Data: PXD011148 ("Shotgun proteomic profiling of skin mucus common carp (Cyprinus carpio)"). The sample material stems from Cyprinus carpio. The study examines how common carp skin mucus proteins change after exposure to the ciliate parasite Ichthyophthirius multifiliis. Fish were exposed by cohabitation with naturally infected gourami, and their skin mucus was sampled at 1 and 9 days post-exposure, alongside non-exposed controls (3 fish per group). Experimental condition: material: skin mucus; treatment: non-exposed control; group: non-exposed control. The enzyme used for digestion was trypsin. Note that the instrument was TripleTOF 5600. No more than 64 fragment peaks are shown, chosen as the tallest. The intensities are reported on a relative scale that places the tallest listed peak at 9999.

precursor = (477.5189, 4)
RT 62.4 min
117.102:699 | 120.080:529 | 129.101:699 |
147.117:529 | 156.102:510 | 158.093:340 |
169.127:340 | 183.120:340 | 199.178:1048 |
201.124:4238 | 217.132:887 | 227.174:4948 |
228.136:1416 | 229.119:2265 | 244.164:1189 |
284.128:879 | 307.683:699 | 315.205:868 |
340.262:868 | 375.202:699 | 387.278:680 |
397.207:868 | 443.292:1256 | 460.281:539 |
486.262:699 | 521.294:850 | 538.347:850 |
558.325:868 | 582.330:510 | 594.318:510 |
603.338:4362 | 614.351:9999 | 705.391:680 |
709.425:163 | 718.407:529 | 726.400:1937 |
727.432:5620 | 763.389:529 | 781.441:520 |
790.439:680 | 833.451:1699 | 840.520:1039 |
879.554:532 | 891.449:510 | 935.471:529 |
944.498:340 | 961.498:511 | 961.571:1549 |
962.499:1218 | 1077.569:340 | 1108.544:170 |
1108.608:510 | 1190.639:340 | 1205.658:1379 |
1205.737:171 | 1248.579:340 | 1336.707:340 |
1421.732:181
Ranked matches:
* DIVQFVPFKQFDKAPK | 99%
Chemical formula: C92H139N21O23
Theoretical neutral mass: 1906.0353 Da
Error: +5.9 ppm
Explained intensity: 36%
Cleavages seen: 11 of 15
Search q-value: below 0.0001
Measured neutral mass: 1906.046 Da
Order taken from the database: D1-I2, F5-V6, F8-K9, P15-K16
Annotated peaks:
mz,ion
120.080,immonium F
129.101,y1-H2O
201.124,a2
229.119,b2
244.164,y2
315.205,y3
375.202,int(VQF)
443.292,y4
558.325,y5
603.338,y10++
705.391,y6
726.400,y12++
781.441,y13-H2O++
790.439,y13++
833.451,y7
1108.608,y9
1205.658,y10